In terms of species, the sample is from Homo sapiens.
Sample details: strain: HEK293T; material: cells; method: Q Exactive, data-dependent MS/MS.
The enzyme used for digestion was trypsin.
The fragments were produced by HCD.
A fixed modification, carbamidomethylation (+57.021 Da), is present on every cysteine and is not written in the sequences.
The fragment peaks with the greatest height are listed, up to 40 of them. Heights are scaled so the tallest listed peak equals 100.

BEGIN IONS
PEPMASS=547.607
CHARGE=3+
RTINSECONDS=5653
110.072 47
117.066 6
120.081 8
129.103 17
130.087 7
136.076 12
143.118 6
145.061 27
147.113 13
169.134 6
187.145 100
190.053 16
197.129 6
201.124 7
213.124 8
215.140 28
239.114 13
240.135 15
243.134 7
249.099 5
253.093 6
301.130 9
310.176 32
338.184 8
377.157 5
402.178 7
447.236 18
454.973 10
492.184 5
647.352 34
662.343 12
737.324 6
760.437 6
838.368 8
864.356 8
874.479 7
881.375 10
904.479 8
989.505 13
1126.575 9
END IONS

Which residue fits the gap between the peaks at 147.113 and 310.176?
Measured gap 163.063 versus residue mass 163.063: a match to tyrosine (Y).

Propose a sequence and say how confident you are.
- [Carbamyl]-TLEQHDNIVTHYK 0.99

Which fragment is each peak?
Imm-H (110.072), y5 (647.352), y2 (310.176), internal LE-28 (215.140), b1 (145.061), y3 (447.236), y1-18 (129.103), b2-18 (240.135), y1 (147.113), y8 (989.505), internal TH (239.114), Imm-Y (136.076), b7 (881.375), y9 (1126.575), internal HY (301.130), b7-17 (864.356), internal VTH (338.184), y1-17 (130.087), internal LE (243.134), internal THY (402.178), internal VT (201.124), y7 (874.479), a1 (117.066), y6 (760.437), internal HD (253.093)

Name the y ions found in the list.
y1, y2, y3, y5, y6, y7, y8 and y9.

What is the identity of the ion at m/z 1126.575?
The peak at m/z 1126.575 is y9: the last 9 residues (HDNIVTHYK), charge 1+.